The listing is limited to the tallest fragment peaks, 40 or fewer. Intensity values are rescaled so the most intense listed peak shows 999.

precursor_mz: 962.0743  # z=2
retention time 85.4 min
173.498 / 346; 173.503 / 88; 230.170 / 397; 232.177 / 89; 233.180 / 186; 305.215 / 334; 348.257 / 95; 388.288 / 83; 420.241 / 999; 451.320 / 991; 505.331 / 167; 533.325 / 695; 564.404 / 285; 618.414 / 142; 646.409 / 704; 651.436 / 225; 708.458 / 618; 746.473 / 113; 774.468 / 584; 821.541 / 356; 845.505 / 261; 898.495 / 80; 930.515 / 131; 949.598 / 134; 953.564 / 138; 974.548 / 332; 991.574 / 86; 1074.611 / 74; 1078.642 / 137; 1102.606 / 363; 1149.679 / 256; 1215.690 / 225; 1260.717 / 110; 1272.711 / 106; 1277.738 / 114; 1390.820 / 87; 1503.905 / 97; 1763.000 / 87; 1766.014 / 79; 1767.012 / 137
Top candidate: [TMTpro]-DLLQAEQLGSLK[TMTpro] (99%)
Calculated mass: 1922.1334 Da
Matched intensity: 82%
Backbone bonds with an ion: 11 of 11
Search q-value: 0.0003
From protein: Nuclear pore complex protein Nup133 (Nup133, D3Z8B2)
Measured neutral mass: 1922.134 Da
Order not shown by the fragments: none
Matched peaks:
  451.320 y1
  564.404 y2
  651.436 y3
  708.458 y4
  821.541 y5
  949.598 y6
  1078.642 y7
  1149.679 y8
  1277.738 y9
  1390.820 y10
  1503.905 y11
  420.241 b1
  533.325 b2
  646.409 b3
  774.468 b4
  845.505 b5
  974.548 b6
  1102.606 b7
  1215.690 b8
  1272.711 b9
  1260.717 y9-17
  505.331 a2
  618.414 a3
  746.473 a4
  1074.611 a7
  953.564 p-17(2+)
  305.215 intact tag

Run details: Source organism: Rattus norvegicus. Experimental condition: material: whole brain. The digestion used trypsin. Fragmentation: HCD; instrument: Orbitrap Fusion.